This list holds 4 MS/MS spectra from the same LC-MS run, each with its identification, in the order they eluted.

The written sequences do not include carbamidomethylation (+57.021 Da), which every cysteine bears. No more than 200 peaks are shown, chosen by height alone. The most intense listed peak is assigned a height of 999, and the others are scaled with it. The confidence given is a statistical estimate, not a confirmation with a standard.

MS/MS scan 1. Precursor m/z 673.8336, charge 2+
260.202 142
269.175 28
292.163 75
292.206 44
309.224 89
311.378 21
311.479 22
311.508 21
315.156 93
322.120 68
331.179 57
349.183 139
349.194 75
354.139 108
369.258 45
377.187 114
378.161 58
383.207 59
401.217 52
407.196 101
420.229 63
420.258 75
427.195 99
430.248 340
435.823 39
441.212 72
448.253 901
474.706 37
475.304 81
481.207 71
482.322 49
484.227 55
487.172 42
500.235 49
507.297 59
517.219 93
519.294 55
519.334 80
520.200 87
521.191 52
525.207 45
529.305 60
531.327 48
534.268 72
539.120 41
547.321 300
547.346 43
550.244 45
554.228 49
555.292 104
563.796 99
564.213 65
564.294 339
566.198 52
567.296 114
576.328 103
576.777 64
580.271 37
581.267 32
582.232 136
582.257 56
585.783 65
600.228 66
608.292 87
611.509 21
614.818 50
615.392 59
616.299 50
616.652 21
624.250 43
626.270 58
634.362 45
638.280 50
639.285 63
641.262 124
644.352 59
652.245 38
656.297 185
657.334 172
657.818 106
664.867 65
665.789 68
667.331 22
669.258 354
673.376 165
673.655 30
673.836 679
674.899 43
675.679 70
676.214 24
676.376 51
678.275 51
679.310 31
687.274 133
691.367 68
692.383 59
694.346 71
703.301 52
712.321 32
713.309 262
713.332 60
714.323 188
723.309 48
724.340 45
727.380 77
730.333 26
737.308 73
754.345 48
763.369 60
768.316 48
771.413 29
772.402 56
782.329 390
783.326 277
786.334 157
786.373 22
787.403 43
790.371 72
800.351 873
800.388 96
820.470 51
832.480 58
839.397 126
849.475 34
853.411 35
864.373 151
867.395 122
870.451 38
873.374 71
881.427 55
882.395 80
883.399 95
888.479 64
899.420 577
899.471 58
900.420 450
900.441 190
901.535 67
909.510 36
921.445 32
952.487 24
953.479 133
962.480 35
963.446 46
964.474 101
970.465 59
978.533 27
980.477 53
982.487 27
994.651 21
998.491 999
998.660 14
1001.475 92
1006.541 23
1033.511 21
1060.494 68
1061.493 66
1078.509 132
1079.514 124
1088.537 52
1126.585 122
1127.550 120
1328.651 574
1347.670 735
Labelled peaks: 383.207 (y3 +NHL); 656.297 (y6 +GTD); 713.332 (y7 +G); 800.351 (y8 +S); 899.420 (y9 +V); 998.491 (y10 +V); 1126.585 (y11 +K); 563.796 (y11++); 349.183 (b3 +GYK); 448.253 (b4 +V); 547.321 (b5 +V); 634.362 (b6 +S); 691.367 (b7 +G); 964.474 (b10 +GTD); 1078.509 (b11 +N); 608.292 (b12++ +H); 481.207 (y4-NH3); 582.257 (y5-NH3); 638.280 (y6-H2O); 639.285 (y6-NH3); 782.329 (y8-H2O); 881.427 (y9-H2O); 882.395 (y9-NH3); 441.212 (y9-H2O++); 980.477 (y10-H2O); 555.292 (y11-NH3++); 331.179 (b3-H2O); 430.248 (b4-H2O); 529.305 (b5-H2O); 1060.494 (b11-H2O); 420.258 (a4); 673.836 (prec++); 292.163 (internal-YK); 783.326 (y8-H2O isotope); 900.420 (y9 isotope); 1061.493 (b11-H2O isotope); 1079.514 (b11 isotope)
Rank 1: GYKVVSGGTDNHL [99%]
Intensity explained: 44% | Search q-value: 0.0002 | From protein: Serine hydroxymethyltransferase (glyA, Q8XA55) | Organism: Escherichia coli | Precursor neutral mass: 1345.653 Da | Order taken from the database: G1-Y2, G8-D10

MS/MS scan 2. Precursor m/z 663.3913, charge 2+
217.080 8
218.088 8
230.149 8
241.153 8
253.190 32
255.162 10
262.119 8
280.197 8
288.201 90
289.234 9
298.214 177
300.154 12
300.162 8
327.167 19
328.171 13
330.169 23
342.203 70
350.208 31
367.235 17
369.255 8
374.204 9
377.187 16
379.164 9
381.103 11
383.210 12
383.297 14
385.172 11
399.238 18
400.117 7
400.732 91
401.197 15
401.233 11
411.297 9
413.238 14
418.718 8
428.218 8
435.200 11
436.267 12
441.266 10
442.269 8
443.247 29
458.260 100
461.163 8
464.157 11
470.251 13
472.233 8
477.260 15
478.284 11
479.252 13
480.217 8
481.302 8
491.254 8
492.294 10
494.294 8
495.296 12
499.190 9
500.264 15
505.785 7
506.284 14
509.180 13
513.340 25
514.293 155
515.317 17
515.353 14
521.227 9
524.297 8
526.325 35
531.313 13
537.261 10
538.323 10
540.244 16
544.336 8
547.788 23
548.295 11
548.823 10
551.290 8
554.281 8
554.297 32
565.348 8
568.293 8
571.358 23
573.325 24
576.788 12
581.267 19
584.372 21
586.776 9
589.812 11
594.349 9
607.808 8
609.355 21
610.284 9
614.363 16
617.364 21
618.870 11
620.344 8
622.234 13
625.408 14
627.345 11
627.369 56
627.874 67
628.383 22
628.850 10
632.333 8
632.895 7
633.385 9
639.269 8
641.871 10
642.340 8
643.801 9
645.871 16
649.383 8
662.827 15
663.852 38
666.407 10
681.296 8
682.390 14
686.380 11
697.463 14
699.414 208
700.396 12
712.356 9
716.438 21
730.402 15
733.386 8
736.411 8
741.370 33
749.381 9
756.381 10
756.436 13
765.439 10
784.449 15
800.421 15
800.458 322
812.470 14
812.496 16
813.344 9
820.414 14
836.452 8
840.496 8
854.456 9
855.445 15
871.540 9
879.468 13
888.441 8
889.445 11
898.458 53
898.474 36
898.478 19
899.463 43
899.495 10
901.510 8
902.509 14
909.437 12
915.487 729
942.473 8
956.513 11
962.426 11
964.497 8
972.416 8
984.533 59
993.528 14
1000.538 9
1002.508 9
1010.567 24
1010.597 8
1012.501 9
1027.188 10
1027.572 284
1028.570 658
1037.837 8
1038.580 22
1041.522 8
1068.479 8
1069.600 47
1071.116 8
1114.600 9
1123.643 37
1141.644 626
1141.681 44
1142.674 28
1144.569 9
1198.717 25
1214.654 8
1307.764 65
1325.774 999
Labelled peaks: 288.201 (y2 +IR); 514.293 (y4 +PE); 699.414 (y6 +KG); 350.208 (y6++); 800.458 (y7 +T); 400.732 (y7++); 915.487 (y8 +D); 1028.570 (y9 +L); 1141.644 (y10 +L); 627.874 (y11++ +I); 298.214 (b3 +AIL); 411.297 (b4 +L); 526.325 (b5 +D); 627.369 (b6 +T); 812.496 (b8 +KG); 1038.580 (b10 +PE); 399.238 (y3-H2O); 554.297 (y5-NH3); 682.390 (y6-NH3); 898.458 (y8-NH3); 1010.567 (y9-H2O); 505.785 (y9-H2O++); 506.284 (y9-NH3++); 1123.643 (y10-H2O); 618.870 (y11-H2O++); 280.197 (b3-H2O); 609.355 (b6-H2O); 383.297 (a4); 1325.774 (prec); 217.080 (internal-DT); 230.149 (internal-TK); 342.203 (internal-LLD); 443.247 (internal-LLDT); 458.260 (internal-LDTK); 401.233 (y7++ isotope); 899.463 (y8-NH3 isotope)
Rank 1: AILLDTKGPEIR [99%]
Intensity explained: 68% | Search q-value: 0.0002 | From protein: Pyruvate kinase I (pykF, P0AD62) | Organism: Escherichia coli | Precursor neutral mass: 1324.768 Da | Order taken from the database: K7-G8, P9-E10, I11-R12

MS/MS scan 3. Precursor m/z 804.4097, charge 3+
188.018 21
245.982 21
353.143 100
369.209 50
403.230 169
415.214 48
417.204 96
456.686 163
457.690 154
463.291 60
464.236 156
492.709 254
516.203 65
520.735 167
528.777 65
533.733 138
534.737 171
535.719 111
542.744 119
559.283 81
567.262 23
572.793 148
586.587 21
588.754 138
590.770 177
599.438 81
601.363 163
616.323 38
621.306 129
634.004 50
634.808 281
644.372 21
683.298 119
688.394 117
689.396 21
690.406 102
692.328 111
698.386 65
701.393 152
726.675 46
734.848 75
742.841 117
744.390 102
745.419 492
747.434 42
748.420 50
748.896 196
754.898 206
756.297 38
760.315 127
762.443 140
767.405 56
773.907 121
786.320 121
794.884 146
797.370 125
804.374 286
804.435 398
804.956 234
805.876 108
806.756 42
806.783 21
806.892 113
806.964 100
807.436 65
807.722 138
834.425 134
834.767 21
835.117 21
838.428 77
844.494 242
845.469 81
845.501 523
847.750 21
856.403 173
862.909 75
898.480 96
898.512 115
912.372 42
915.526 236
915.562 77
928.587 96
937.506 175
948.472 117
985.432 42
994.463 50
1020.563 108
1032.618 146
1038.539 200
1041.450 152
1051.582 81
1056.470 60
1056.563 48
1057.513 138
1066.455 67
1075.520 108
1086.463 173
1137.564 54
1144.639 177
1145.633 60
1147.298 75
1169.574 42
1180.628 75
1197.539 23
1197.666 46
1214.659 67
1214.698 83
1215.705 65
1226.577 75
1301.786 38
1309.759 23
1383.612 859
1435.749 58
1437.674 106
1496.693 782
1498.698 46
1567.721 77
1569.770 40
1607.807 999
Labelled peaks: 688.394 (y7); 745.419 (y8 +G); 844.494 (y9 +V); 915.526 (y10 +A); 1214.659 (y13 +ADL); 1137.564 (y23++); 567.262 (b5); 912.372 (b8 +TED); 456.686 (b8++); 542.744 (b10++ +AT); 1197.539 (b11 +I); 634.808 (b12++ +A); 1383.612 (b13 +D); 1496.693 (b14 +L); 1567.721 (b15 +A); 948.472 (b19++); 898.512 (y10-NH3); 1197.666 (y13-NH3); 1309.759 (y14-H2O); 1066.455 (b10-H2O); 533.733 (b10-H2O++); 590.770 (b11-NH3++); 683.298 (b13-H2O++); 689.396 (y7 isotope)
Rank 1: HRSGETEDATIADLAVGTAAGQIK [90%]
Intensity explained: 28% | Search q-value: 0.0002 | From protein: Enolase (eno, P0A6Q1) | Organism: Escherichia coli | Precursor neutral mass: 2410.207 Da | Order taken from the database: R2-E5, T6-D8, A9-T10, T18-A19, A20-K24

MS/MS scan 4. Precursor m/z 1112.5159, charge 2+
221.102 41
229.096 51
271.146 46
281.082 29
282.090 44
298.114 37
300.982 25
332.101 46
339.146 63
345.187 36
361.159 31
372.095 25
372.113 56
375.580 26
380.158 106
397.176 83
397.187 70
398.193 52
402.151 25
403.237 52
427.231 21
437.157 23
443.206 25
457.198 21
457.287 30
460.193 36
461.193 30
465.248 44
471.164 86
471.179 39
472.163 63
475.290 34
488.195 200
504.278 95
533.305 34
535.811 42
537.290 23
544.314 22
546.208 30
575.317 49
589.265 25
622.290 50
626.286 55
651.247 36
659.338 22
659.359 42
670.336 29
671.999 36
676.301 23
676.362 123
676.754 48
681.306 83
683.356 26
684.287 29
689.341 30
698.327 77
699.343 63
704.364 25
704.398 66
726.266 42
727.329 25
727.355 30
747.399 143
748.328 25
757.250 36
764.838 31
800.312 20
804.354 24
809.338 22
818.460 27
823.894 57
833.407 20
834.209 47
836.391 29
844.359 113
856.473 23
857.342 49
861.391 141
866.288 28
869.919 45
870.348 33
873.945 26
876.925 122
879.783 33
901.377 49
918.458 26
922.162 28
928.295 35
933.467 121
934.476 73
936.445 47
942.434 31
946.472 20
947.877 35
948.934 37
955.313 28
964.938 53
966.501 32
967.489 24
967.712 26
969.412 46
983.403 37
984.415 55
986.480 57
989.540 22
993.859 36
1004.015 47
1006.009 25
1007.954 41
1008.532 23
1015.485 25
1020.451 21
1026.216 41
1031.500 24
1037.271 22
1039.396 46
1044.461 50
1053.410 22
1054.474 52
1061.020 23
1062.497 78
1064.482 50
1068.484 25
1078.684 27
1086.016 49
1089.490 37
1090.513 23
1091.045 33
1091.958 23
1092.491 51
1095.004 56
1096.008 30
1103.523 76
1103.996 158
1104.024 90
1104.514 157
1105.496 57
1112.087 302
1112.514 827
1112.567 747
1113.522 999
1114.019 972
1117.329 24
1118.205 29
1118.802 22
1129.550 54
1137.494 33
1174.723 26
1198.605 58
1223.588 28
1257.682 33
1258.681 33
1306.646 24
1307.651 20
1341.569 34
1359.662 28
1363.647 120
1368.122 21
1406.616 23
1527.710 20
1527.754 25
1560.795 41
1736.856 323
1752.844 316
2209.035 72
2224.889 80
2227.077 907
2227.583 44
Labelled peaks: 504.278 (y4); 575.317 (y5 +A); 676.362 (y6 +T); 747.399 (y7 +A); 933.467 (y9 +DA); 1062.497 (y10 +E); 1306.646 (y12 +LM); 1363.647 (y13 +G); 1736.856 (y16 +PIY); 918.458 (y17++ +V); 229.096 (b3 +GNG); 488.195 (b5 +CV); 698.327 (b7 +PI); 861.391 (b8 +Y); 1031.500 (b10 +GL); 1406.616 (b13 +MED); 659.338 (y6-NH3); 372.095 (b4-NH3); 471.164 (b5-NH3); 681.306 (b7-NH3); 844.359 (b8-NH3); 901.377 (b9-NH3); 670.336 (a7); 1103.523 (prec-H2O++); 1103.996 (prec-NH3++); 332.101 (internal-NGC); 544.314 (internal-PIYGL); 934.476 (y9 isotope); 1104.024 (prec-H2O++ isotope); 1307.651 (y12 isotope)
Rank 1: GNGCVPIYGLMEDAATAEISR [98%]
Intensity explained: 20% | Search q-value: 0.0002 | From protein: Malate synthase A (aceB, P08997) | Organism: Escherichia coli | Precursor neutral mass: 2223.017 Da | Order taken from the database: G1-G3, P6-I7, E18-R21

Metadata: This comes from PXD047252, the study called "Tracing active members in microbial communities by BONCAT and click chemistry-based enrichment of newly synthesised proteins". The study covers Saccharomyces cerevisiae and Escherichia coli str. K-12 substr. W3110. Experimental condition: extract: newly synthesised protein eluate (amino acid-blocked streptavidin beads). Digest: trypsin. These spectra were measured on Bruker Daltonics timsTOF series.